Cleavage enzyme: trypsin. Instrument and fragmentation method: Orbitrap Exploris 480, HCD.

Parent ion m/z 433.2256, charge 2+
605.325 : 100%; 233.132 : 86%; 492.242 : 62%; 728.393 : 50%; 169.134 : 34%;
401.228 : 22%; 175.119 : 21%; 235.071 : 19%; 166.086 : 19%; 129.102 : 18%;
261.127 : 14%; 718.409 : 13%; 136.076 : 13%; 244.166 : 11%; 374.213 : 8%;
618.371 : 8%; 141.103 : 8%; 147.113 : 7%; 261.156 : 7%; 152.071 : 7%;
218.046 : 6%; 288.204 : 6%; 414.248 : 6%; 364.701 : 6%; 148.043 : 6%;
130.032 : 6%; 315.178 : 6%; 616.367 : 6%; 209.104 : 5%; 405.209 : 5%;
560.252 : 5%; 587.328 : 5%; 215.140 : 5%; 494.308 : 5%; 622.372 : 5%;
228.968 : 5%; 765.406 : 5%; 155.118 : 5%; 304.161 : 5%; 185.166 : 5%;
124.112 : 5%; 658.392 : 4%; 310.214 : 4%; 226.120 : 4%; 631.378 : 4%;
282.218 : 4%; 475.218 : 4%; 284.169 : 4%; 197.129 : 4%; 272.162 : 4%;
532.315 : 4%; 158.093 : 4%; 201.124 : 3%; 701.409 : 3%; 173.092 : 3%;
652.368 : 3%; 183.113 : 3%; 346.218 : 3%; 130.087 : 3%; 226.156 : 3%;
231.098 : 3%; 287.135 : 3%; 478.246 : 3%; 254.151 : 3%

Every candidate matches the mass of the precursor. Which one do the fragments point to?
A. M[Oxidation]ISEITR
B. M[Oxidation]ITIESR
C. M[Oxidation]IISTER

It's C: M[Oxidation]IISTER. Looking at matched b and y ions, we get 4 for A, 4 for B and 8 for C.

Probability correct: 0.99
Ions assigned: 158.093 = y1-NH3, 175.119 = y1, 183.113 = int(IS-H2O), 197.129 = b2-CH4SO, 201.124 = int(IS), 231.098 = int(TE), 233.132 = a2, 261.127 = b2, 287.135 = y2-NH3, 304.161 = y2, 310.214 = b3-CH4SO, 346.218 = a3, 374.213 = b3, 401.228 = prec-CH4SO++, 405.209 = y3, 475.218 = y4-NH3, 492.242 = y4, 605.325 = y5, 718.409 = y6